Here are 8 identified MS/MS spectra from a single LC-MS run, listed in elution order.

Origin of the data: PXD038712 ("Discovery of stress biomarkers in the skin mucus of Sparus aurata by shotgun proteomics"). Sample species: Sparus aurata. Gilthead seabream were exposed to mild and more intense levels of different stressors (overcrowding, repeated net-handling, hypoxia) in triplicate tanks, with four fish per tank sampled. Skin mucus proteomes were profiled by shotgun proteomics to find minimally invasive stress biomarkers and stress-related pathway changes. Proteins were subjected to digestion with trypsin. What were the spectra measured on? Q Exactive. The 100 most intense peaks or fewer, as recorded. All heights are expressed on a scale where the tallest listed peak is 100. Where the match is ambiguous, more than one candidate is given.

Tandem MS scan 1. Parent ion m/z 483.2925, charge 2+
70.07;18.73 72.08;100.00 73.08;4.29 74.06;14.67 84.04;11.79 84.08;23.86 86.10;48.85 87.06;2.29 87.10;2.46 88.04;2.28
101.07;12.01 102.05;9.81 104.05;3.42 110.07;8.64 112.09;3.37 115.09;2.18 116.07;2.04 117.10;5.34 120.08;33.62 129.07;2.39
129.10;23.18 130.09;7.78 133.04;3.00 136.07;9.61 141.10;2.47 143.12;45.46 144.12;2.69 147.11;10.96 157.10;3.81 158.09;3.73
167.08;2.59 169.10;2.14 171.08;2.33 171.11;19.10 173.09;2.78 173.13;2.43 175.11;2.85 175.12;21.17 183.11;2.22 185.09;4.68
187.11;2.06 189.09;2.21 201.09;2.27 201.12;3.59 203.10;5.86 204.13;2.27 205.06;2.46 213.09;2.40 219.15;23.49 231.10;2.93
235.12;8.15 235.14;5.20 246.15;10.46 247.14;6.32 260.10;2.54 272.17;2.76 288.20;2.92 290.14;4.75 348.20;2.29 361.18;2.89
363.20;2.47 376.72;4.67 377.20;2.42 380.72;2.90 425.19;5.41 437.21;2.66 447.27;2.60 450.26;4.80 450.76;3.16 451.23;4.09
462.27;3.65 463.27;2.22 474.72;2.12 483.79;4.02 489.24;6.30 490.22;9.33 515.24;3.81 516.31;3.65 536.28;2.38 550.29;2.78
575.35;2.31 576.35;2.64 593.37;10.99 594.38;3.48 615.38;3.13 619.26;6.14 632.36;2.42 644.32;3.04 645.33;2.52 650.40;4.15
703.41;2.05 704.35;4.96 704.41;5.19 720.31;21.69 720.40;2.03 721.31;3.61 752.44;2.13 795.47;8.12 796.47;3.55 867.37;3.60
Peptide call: AVTTPHIVK
Certainty: 98%
Mass error: -0.1 ppm
Bond coverage: 4 of 8
Neutral mass: 964.570 Da
Order taken from the database: A1-V2, P5-I7
Ions assigned: 72.08 V immonium, 86.10 L/I immonium, 143.12 a2, 84.08 K-NH3 immonium, 129.10 y1-H2O, 171.11 b2, 70.07 P immonium, 74.06 T immonium, 593.37 y5, 147.11 y1, 110.07 H immonium, 795.47 y7, 130.09 y1-NH3, 73.08 V immonium isotope, 796.47 y7 isotope, 594.38 y5 isotope, 144.12 a2 isotope, 437.21 int TTPH, 576.35 y5-NH3, 447.27 int PHIV, 87.10 L/I immonium isotope, 348.20 int PHI, 720.40 b7
Probable co-eluting peptide: KGEAELSSGVQDAR/3 at m/z 482.91, with 175.12 y1, 246.15 y2, 361.18 y3, 489.24 y4, 515.24 b5, 645.33 y6

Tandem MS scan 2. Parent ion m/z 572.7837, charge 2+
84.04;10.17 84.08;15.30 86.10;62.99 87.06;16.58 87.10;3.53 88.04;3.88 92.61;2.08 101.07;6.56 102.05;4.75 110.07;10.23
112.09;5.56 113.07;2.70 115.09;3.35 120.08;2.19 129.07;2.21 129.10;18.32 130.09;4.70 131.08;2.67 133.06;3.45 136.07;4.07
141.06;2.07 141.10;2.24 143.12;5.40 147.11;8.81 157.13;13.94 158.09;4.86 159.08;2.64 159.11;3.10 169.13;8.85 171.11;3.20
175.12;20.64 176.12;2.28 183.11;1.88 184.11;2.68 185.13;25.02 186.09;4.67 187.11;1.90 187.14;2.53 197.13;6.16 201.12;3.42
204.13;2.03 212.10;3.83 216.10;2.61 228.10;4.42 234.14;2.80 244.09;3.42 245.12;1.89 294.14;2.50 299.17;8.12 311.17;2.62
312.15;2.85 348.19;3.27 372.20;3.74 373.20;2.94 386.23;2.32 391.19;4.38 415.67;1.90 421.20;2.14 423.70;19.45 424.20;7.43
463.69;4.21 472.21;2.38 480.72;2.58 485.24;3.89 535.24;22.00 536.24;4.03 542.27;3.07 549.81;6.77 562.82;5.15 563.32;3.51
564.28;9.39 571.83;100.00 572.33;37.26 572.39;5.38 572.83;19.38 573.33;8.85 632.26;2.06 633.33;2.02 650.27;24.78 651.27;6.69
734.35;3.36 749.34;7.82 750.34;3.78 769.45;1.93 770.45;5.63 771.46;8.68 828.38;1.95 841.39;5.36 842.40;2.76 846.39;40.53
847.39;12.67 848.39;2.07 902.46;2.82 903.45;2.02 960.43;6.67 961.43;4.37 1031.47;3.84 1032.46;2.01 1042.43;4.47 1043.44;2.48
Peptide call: IANPVDGSTDR
Certainty: 99%
Mass error: +0.7 ppm
Bond coverage: 8 of 10
Neutral mass: 1143.553 Da
Order taken from the database: G7-S8, T9-D10
Ions assigned: 86.10 L/I immonium, 846.39 y8, 185.13 b2, 650.27 y6, 535.24 y5, 175.12 y1, 423.70 y8++, 87.06 N immonium, 157.13 a2, 847.39 y8 isotope, 169.13 int PV-CO, 299.17 b3, 749.34 y7, 424.20 y8++ isotope, 651.27 y6 isotope, 960.43 y9, 197.13 int PV, 112.09 R-NH3 immonium, 158.09 y1-NH3, 186.09 int AN, 391.19 y3, 961.43 y9 isotope, 536.24 y5 isotope, 88.04 D immonium, 1031.47 y10, 212.10 int NP, 750.34 y7 isotope, 87.10 L/I immonium isotope, 312.15 int PVD, 184.11 int NP-CO, 311.17 int NPV, 480.72 y9++, 472.21 y9-NH3++, 176.12 y1 isotope, 848.39 y8 2nd isotope, 632.26 y6-H2O, 1032.46 y10 isotope, 828.38 y8-H2O

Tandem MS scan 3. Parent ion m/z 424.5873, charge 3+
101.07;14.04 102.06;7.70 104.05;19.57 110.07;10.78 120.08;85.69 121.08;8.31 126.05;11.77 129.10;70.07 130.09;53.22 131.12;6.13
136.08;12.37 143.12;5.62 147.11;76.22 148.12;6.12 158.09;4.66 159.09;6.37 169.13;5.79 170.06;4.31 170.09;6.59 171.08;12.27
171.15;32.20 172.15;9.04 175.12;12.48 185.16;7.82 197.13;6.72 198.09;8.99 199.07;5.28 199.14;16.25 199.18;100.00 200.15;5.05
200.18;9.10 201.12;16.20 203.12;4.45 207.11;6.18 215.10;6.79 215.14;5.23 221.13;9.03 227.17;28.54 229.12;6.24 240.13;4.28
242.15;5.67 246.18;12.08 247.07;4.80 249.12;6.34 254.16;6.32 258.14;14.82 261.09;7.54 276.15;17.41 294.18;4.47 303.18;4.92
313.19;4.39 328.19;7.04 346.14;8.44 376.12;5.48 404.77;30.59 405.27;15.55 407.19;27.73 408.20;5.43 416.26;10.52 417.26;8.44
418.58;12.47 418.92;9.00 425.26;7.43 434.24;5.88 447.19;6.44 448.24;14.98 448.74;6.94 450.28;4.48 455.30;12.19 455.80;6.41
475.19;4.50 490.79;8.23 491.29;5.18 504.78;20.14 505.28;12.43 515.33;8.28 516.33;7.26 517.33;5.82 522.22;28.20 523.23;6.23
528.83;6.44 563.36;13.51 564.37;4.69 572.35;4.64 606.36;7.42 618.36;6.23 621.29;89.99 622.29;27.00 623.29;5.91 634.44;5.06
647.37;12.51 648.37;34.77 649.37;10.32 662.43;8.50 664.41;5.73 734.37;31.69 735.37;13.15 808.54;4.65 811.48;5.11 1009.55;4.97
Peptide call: QSFTPRPVLVK
Certainty: 99%
Mass error: +0.2 ppm
Bond coverage: 6 of 10
Neutral mass: 1270.740 Da
Order taken from the database: P5-L9
Ions assigned: 120.08 F immonium, 147.11 y1, 129.10 y1-H2O, 130.09 y1-NH3, 404.77 y7++, 504.78 b9-H2O++, 405.27 y7++ isotope, 448.24 b8-H2O++, 101.07 a1, 563.36 int PRPVL, 418.58 parent-H2O+++, 505.28 b9-H2O++ isotope, 455.30 y8++, 246.18 y2, 418.92 parent-H2O+++ isotope, 198.09 b2-H2O, 662.43 int PRPVLV, 346.14 b3-NH3, 121.08 F immonium isotope, 448.74 b8-H2O++ isotope, 447.19 b4-NH3, 528.83 y9++, 455.80 y8++ isotope, 148.12 y1 isotope, 199.07 b2-NH3, 1009.55 b9-NH3, 564.37 int PRPVL isotope, 808.54 y7, 572.35 y10++, 450.28 int PRPV

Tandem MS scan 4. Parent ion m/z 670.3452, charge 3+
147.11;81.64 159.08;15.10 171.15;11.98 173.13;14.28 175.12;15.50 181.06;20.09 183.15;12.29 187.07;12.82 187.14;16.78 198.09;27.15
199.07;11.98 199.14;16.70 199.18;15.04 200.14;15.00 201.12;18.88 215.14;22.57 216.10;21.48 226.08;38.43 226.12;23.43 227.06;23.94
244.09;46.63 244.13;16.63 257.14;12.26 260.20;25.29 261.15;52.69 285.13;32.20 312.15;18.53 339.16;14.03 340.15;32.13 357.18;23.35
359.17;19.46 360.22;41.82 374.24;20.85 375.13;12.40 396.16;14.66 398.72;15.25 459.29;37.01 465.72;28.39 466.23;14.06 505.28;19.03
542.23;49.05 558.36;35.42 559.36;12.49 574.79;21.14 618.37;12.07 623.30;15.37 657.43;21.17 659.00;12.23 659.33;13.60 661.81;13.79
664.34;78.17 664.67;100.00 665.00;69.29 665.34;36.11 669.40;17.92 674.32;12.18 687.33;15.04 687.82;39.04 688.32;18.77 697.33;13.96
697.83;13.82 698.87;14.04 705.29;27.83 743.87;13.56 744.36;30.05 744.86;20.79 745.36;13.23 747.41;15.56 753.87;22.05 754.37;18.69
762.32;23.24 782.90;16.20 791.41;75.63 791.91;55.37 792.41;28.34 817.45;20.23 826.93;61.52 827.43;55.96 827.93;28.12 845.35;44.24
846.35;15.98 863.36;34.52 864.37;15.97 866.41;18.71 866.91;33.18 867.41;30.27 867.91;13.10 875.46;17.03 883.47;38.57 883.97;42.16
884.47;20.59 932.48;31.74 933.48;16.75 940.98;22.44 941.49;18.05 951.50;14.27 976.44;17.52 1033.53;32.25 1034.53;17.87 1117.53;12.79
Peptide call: QDLAGQIRDHQELMNLK
Certainty: 99%
Mass error: -1.1 ppm
Bond coverage: 12 of 16
Neutral mass: 2008.014 Da
Order taken from the database: G5-Q6, I7-H10
Ions assigned: 664.67 parent-H2O+++ isotope, 147.11 y1, 664.34 parent-H2O+++, 791.41 y13++, 665.00 parent-H2O+++ 2nd isotope, 826.93 y14++, 827.43 y14++ isotope, 791.91 y13++ isotope, 244.09 b2, 883.97 y15++ isotope, 687.82 b12-NH3++, 883.47 y15++, 226.08 b2-H2O, 665.34 parent-H2O+++ 3rd isotope, 866.91 b15-NH3++, 340.15 b3-NH3, 867.41 b15-NH3++ isotope, 744.36 b13-NH3++, 792.41 y13++ 2nd isotope, 827.93 y14++ 2nd isotope, 260.20 y2, 227.06 b2-NH3, 357.18 b3, 940.98 y16++, 216.10 a2, 374.24 y3, 744.86 b13-NH3++ isotope, 884.47 y15++ 2nd isotope, 359.17 int LMN, 505.28 y4, 688.32 b12-NH3++ isotope, 866.41 b15-H2O++, 941.49 y16++ isotope, 875.46 y7, 782.90 y13-NH3++, 747.41 y6, 623.30 b11-NH3++, 687.33 b12-H2O++, 698.87 y11++, 339.16 b3-H2O, 743.87 b13-H2O++, 745.36 b13-NH3++ 2nd isotope, 867.91 b15-NH3++ 2nd isotope, 1117.53 b10-NH3, 618.37 y5

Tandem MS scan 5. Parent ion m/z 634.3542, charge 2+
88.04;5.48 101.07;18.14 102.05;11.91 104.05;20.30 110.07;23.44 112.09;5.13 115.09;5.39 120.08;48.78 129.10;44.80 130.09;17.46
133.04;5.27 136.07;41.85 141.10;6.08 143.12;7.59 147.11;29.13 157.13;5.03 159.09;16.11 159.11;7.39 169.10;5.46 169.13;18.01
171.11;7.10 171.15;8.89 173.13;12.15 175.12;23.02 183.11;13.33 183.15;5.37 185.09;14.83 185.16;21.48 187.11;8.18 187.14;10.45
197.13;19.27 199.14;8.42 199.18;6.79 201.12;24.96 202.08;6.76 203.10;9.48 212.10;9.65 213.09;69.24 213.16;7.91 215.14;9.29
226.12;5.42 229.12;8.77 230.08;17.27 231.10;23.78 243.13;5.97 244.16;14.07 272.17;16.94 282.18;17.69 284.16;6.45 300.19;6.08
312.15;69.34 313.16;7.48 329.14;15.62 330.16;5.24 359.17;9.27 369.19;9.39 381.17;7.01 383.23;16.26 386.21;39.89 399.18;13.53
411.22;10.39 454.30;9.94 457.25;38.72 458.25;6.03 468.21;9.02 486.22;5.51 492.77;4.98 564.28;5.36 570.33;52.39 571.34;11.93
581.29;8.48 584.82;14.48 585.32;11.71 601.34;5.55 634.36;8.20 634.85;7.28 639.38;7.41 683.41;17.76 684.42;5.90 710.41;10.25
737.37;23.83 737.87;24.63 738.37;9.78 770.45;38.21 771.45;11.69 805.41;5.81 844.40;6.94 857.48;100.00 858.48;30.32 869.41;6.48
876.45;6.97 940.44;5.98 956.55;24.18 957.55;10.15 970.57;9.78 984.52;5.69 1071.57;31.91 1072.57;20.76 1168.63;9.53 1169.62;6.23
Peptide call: VPDVSSILAPGGR
Certainty: 99%
Mass error: +0.5 ppm
Bond coverage: 10 of 12
Neutral mass: 1266.694 Da
Order taken from the database: P10-G12
Ions assigned: 857.48 y9, 312.15 b3, 570.33 y6, 386.21 y4, 457.25 y5, 770.45 y8, 1071.57 y11, 858.48 y9 isotope, 956.55 y10, 175.12 y1, 1072.57 y11 isotope, 197.13 b2, 169.13 a2, 683.41 y7, 282.18 int LAP, 383.23 a4, 584.82 y12++, 399.18 int PDVS, 571.34 y6 isotope, 585.32 y12++ isotope, 771.45 y8 isotope, 411.22 b4, 957.55 y10 isotope, 212.10 int PGG, 1168.63 y12, 369.19 y4-NH3, 313.16 b3 isotope, 284.16 a3, 458.25 y5 isotope, 684.42 y7 isotope, 486.22 int PDVSS, 88.04 D immonium, 226.12 int APG, 112.09 R-NH3 immonium

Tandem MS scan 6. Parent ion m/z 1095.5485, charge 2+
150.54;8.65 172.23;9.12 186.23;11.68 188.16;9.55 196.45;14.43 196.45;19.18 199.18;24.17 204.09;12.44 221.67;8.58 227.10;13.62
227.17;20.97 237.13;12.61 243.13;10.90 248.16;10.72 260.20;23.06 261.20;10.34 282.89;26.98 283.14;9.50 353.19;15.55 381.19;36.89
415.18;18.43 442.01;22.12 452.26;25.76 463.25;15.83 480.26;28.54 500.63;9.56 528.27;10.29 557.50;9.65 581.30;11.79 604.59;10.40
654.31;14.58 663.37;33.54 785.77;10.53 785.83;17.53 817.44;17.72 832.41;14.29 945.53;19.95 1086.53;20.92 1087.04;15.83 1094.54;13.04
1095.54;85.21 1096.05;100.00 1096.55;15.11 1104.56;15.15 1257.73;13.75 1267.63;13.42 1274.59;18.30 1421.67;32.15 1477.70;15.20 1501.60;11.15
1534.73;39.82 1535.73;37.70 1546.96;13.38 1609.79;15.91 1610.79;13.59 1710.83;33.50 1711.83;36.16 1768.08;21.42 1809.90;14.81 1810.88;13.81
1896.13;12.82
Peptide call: VGSHVTGGDIYGMVNENSLIK
Certainty: 90%
Mass error: +1.7 ppm
Bond coverage: 8 of 20
Neutral mass: 2189.082 Da
Order taken from the database: V1-H4, G7-I10, G12-M13, N15-L19, I20-K21
Ions assigned: 1096.05 parent++ isotope, 1095.54 parent++, 381.19 b4, 1711.83 y16 isotope, 1710.83 y16, 480.26 b5, 452.26 a5, 260.20 y2, 1274.59 b13, 817.44 y7, 1609.79 y15, 353.19 a4, 1104.56 y10, 1096.55 parent++ 2nd isotope, 1809.90 y17, 1610.79 y15 isotope, 1267.63 y11, 581.30 b6

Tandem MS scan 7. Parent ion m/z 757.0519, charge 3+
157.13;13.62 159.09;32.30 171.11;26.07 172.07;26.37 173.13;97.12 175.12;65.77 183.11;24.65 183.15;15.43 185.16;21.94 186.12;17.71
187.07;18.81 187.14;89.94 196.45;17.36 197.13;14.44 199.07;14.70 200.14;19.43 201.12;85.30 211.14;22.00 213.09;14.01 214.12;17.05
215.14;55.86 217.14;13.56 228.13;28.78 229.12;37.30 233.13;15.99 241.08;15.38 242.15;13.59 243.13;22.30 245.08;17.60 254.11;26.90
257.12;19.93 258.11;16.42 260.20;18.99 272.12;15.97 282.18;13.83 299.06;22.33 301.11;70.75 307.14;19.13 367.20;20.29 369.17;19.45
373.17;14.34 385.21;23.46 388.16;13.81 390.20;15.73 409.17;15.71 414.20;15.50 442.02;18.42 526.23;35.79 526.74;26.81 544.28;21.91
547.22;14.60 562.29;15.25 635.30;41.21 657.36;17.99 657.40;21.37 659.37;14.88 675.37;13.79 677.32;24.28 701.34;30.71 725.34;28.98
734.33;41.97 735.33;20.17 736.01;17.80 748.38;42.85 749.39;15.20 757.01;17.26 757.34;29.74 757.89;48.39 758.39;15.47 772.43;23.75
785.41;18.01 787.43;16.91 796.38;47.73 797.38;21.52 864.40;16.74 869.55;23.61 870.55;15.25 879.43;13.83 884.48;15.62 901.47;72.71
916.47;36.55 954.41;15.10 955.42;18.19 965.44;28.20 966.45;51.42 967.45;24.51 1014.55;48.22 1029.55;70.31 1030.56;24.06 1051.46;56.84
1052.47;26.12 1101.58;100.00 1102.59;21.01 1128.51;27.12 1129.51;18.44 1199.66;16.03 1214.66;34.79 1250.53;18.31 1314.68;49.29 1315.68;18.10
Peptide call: TLPYSLTIIDTPGYGATDGADK
Certainty: 90%
Mass error: +7.8 ppm
Bond coverage: 7 of 21
Neutral mass: 2268.134 Da
Order taken from the database: T1-L2, P3-S5, T7-T11, G13-Y14, G15-D18, G19-K22
Ions assigned: 187.14 a2, 1051.46 y11, 215.14 b2, 734.33 y8, 526.23 y11++, 526.74 y11++ isotope, 544.28 b5-H2O, 735.33 y8 isotope, 1250.53 y13-NH3, 955.42 y10 isotope, 657.36 b6-H2O, 390.20 y4, 562.29 b5, 954.41 y10, 197.13 b2-H2O, 373.17 y4-NH3, 675.37 b6
Probable co-eluting peptide: TVDGILEQIELER/2 at m/z 757.91, with 175.12 y1, 201.12 b2, 659.37 y5, 916.47 y7, 1029.55 y8, 1199.66 y10, 1314.68 y11

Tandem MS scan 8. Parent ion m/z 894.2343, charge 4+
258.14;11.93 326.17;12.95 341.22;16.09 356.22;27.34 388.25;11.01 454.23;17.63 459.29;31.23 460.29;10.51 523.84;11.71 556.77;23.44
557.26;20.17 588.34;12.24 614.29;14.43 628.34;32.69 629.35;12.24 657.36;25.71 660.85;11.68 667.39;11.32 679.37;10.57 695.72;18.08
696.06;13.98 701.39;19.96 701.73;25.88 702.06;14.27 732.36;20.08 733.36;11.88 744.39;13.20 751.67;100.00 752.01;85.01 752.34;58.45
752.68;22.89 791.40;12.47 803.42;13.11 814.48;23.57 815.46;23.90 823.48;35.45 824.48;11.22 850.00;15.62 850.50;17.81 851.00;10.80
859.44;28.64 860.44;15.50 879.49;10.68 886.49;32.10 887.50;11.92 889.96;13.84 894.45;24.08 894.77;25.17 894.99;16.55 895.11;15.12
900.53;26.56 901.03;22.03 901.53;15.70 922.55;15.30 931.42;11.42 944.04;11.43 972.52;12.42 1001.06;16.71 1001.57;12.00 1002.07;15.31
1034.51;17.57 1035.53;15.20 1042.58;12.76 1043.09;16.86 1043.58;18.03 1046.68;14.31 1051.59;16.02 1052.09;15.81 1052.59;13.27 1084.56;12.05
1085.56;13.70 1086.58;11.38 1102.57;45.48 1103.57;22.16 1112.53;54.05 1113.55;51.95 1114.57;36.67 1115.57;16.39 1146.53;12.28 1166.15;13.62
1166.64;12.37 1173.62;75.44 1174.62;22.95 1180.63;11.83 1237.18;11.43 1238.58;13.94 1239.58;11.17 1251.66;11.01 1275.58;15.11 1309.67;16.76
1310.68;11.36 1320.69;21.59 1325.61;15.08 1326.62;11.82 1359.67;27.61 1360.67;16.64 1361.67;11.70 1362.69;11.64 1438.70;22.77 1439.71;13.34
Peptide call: KRPVPLNIKPIGEGQATSNTIDAASEANLEALQK
Certainty: 99%
Mass error: -2.3 ppm
Bond coverage: 14 of 33
Neutral mass: 3572.908 Da
Order taken from the database: K1-K9, P10-Q15, D22-A24, S25-E26, N28-L29, L32-K34
Ions assigned: 1102.57 y10, 886.49 y8, 459.29 y4, 1359.67 y13, 900.53 b17++, 701.73 b20+++ isotope, 815.46 y7, 814.48 b15++, 1103.57 y10 isotope, 901.03 b17++ isotope, 701.39 b20+++, 1043.58 b20-H2O++ 2nd isotope, 850.50 b16++ isotope, 454.23 int PIGEG, 1043.09 b20-H2O++ isotope, 1001.06 b19++, 1360.67 y13 isotope, 341.22 int LNI, 1051.59 b20++, 1052.09 b20++ isotope, 901.53 b17++ 2nd isotope, 850.00 b16++, 1002.07 b19++ 2nd isotope, 1046.68 b9, 702.06 b20+++ 2nd isotope, 1085.56 y10-H2O isotope, 1052.59 b20++ 2nd isotope, 1042.58 b20-H2O++, 588.34 y5, 1084.56 y10-H2O, 1001.57 b19++ isotope, 258.14 y2-NH3, 887.50 y8 isotope, 523.84 b9++, 1361.67 y13 2nd isotope, 944.04 b18++, 388.25 y3, 851.00 b16++ 2nd isotope, 460.29 y4 isotope